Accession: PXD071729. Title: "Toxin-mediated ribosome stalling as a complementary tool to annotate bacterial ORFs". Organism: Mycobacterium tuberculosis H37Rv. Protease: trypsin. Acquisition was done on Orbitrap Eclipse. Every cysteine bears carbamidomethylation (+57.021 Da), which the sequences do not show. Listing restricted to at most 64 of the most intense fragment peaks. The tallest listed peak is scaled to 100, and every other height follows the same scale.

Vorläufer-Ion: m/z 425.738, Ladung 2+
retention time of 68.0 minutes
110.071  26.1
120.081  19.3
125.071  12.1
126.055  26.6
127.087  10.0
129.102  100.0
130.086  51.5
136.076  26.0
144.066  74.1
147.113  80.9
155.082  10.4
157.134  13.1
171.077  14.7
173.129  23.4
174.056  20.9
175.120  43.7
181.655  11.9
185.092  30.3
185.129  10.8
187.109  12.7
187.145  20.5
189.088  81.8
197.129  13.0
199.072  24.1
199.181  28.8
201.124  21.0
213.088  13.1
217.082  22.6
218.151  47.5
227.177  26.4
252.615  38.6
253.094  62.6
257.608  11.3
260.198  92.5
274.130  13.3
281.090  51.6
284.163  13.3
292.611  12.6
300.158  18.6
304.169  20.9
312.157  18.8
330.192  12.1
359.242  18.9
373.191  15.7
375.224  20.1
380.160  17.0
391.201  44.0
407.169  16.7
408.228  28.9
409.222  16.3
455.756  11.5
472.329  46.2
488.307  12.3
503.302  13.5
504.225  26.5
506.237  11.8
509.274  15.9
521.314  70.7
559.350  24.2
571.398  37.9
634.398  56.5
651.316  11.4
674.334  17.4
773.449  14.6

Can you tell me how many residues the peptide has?
7 residues.

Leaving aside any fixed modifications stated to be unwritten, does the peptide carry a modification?
Yes - oxidation to kynurenine on W5.

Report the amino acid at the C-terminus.
Lysine (K)

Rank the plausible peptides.
#1 DTLLW[Trp->Kynurenin]AK 90%

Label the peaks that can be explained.
129.102: y(1)-18, 189.088: a(2), 147.113: y(1), 521.314: y(4), 634.398: y(5), 130.086: y(1)-17, 218.151: y(2), 391.201: y(3)-17, 408.228: y(3), 199.072: b(2)-18, 217.082: b(2), 201.124: y(2)-17, 312.157: b(3)-18, 503.302: y(4)-18

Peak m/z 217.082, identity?
m/z 217.082 is assigned as b(2), that is, the first 2 residues (DT), charge 1+.